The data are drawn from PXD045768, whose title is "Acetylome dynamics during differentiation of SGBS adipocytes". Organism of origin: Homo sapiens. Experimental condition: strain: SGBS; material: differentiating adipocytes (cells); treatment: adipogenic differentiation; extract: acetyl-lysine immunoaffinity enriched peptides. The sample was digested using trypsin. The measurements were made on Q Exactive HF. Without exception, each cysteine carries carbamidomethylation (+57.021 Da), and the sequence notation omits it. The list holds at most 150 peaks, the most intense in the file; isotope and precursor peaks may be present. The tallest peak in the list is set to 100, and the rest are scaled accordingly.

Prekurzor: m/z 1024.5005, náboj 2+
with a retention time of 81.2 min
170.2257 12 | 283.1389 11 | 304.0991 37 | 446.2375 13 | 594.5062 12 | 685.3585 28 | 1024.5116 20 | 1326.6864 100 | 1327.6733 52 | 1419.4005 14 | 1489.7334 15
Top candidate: DGIMAAYPATMLQPAASPSR, tentative
Assigned peaks: 446.2375 = y(4) | 685.3585 = y(7) | 1326.6864 = y(13) | 1489.7334 = y(14)